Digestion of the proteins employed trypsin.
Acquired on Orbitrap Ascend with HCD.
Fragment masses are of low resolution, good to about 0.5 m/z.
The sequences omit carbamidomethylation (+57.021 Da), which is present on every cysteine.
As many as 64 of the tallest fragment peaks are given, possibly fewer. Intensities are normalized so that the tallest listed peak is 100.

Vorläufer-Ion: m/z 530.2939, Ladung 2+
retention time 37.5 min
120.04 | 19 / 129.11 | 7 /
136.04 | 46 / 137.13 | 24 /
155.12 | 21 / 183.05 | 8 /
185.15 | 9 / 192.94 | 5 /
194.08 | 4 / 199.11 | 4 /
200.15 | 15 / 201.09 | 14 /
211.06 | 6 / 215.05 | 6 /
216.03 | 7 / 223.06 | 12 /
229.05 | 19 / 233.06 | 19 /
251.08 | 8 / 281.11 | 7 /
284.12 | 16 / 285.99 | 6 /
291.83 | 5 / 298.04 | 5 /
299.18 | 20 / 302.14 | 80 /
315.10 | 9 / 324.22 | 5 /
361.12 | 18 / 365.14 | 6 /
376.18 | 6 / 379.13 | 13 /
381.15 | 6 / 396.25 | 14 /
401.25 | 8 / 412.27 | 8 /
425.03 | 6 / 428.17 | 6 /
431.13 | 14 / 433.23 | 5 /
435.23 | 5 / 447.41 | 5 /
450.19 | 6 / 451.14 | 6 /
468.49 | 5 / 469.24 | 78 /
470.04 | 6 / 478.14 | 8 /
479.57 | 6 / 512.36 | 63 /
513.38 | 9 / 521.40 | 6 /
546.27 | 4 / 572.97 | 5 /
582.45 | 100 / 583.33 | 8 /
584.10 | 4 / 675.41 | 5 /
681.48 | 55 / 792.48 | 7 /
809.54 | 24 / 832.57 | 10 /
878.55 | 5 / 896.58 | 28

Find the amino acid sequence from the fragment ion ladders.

Charge 2+ and m/z 530.2939 put the neutral mass of the precursor at 1058.573 Da.

Here is the y series, read from the C-terminus and starting from water plus a proton (19.018):
y 185.15: +166.13 = a gap of unknown composition
y 299.18: +114.03 = a mass that would fit N, or G + G
y 412.27: +113.09 = L/I
y 469.24: +56.97 = G
y 582.45: +113.21 = L/I
y 681.48: +99.03 = V
y 809.54: +128.06 = K/Q
y 896.58: +87.04 = S
From the last y ion to the intact peptide (MH+): 163.00 = Y

In the b series, reading runs from the N-terminus and begins at a proton (1.007):
b2 251.08: +250.07 = a gap consistent with H + L/I, or S + Y
b3 379.13: +128.05 = K/Q
b4 478.14: +99.01 = V

The steps fix YS(K/Q)VLGL[114.03 Da][166.13 Da], where a mass stands for residues that they leave open. Each L may be isoleucine.

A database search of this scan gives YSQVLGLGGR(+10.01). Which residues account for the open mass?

114.03 = GG (calculated 114.043)
166.13 = R(+10.01) (calculated 166.109)
Its calculated mass is 1058.575 Da, and the precursor gives 1058.573.

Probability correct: 99%
Peak identities: 185.15 y1 | 299.18 y3 | 412.27 y4 | 469.24 y5 | 582.45 y6 | 291.83 y6++ | 681.48 y7 | 809.54 y8 | 896.58 y9 | 251.08 b2 | 379.13 b3 | 478.14 b4 | 281.11 y3-H2O | 792.48 y8-NH3 | 878.55 y9-H2O | 233.06 b2-H2O | 361.12 b3-H2O | 223.06 a2 | 450.19 a4 | 521.40 precursor-H2O++ | 470.04 y5 isotope | 583.33 y6 isotope